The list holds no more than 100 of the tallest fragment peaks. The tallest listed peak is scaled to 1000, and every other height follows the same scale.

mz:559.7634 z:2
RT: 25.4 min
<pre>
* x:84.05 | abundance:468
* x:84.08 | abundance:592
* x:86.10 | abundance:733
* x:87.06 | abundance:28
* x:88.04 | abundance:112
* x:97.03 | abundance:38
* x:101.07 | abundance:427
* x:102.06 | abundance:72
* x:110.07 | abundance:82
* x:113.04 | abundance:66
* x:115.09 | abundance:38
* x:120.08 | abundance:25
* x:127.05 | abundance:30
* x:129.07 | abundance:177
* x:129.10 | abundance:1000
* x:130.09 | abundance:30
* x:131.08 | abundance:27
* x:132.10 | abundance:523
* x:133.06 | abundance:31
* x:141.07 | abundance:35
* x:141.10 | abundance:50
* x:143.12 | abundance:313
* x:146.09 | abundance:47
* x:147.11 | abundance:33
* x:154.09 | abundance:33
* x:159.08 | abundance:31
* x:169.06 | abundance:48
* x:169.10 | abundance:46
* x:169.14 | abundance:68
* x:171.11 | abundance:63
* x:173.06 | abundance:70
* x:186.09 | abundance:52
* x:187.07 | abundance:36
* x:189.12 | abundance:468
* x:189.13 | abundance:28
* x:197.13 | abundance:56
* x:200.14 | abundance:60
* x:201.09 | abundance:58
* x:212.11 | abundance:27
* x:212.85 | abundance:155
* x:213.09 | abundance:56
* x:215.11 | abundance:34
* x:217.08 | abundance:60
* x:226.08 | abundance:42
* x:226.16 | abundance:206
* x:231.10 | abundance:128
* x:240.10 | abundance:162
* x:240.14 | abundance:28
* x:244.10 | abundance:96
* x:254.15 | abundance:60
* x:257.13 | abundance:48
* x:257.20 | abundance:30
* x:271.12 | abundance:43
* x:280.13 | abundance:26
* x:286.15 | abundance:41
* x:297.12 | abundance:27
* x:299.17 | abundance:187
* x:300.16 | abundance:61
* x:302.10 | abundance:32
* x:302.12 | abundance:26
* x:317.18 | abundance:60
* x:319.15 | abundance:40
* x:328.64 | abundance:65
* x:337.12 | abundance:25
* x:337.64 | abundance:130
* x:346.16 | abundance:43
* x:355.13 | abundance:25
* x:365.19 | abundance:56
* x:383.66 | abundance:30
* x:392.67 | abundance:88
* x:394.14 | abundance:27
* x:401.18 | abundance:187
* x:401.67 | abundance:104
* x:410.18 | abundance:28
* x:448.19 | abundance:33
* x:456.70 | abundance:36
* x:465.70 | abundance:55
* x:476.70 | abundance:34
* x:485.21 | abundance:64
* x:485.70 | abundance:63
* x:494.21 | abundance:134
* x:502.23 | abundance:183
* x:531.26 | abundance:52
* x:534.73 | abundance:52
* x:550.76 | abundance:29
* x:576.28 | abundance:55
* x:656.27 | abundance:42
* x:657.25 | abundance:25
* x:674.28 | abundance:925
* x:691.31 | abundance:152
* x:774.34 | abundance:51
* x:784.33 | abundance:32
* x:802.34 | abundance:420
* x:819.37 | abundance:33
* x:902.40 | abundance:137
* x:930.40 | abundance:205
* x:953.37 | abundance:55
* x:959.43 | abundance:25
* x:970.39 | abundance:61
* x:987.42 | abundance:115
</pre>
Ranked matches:
  REDTGDQQGL, probability 0.99
PTMs: none
Bond coverage: 8 of 9
Species: Homo sapiens
Annotated peaks: 132.10 is y_1 | 189.12 is y_2 | 317.18 is y_3 | 286.15 is b_2 | 401.18 is b_3 | 502.23 is b_4 | 280.13 is b_5^2 | 674.28 is b_6 | 337.64 is b_6^2 | 802.34 is b_7 | 401.67 is b_7^2 | 930.40 is b_8 | 465.70 is b_8^2 | 987.42 is b_9 | 494.21 is b_9^2 | 171.11 is y_2-H2O | 299.17 is y_3-H2O | 300.16 is y_3-NH3 | 271.12 is b_5-H2O^2 | 656.27 is b_6-H2O | 657.25 is b_6-NH3 | 328.64 is b_6-H2O^2 | 784.33 is b_7-H2O | 392.67 is b_7-H2O^2 | 456.70 is b_8-H2O^2 | 970.39 is b_9-NH3 | 485.70 is b_9-NH3^2 | 774.34 is a_7 | 902.40 is a_8 | 959.43 is a_9 | 550.76 is parent-H2O^2 | 131.08 is int(TG-CO) | 141.07 is int(TG-H2O) | 159.08 is int(TG) | 173.06 is int(GD) | 186.09 is int(QG) | 217.08 is int(DT) | 244.10 is int(DQ) | 257.13 is int(QQ) | 84.05 is imm. E-H2O | 86.10 is imm. L/I | 88.04 is imm. D | 101.07 is imm. Q | 102.06 is imm. E

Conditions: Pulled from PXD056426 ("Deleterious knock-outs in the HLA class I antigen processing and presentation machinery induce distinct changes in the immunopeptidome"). The sample is from Homo sapiens. Experimental condition: strain: HAP1; material: cultured cells; extract: HLA class I immunopeptides (W6/32 immunoprecipitation). Keep in mind that nobody digested this sample with a protease before measuring it. Fragmentation was carried out by HCD, with Q Exactive HF as the instrument.